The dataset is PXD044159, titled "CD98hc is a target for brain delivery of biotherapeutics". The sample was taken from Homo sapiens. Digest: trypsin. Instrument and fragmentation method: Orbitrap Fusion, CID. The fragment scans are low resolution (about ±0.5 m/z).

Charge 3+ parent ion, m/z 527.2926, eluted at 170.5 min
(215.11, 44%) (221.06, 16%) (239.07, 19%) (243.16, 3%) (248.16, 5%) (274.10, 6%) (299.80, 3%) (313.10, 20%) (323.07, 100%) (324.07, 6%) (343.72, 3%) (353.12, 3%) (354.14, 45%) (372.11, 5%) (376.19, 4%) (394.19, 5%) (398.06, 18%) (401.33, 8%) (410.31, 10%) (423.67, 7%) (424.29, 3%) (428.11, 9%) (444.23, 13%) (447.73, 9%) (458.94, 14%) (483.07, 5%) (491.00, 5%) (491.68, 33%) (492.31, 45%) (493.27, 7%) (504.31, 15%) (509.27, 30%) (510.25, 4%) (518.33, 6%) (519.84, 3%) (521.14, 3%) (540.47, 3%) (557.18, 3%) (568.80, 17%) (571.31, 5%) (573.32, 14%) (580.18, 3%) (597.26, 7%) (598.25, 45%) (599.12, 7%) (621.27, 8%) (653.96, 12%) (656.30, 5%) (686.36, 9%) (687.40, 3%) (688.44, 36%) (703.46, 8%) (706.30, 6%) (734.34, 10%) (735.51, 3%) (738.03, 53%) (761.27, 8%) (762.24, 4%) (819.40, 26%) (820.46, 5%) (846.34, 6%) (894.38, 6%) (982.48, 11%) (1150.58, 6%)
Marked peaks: 274.10 [y2 +VR]; 444.23 [y4 +GL]; 573.32 [y5 +E]; 686.36 [y6 +L]; 343.72 [y6(2+)]; 846.34 [y7 +C[+57.0215]]; 423.67 [y7(2+)]; 621.27 [b3 +[+229.1629]-YDL]; 734.34 [b4 +L]; 894.38 [b5 +C[+57.0215]]; 447.73 [b5(2+)]; 504.31 [b6(2+) +L]; 568.80 [b7(2+) +E]; 597.26 [b8(2+) +G]; 653.96 [b9(2+) +L]; 703.46 [b10(2+) +V]; 687.40 [y6+i]; 735.51 [b4+i]
Putative peptide: [+229.1629]-YDLLC[+57.0215]LEGLVR - highly likely, 90%
Modified residues: a TMT 6/10/11-plex tag on the N-terminus and carbamidomethylation on C5 | Formula: C68[13C]4H119N16[15N]O20S | Mass error: -5.2 ppm | Intensity explained: 18% | Bonds covered: 8 of 10 | Precursor neutral mass: 1578.856 Da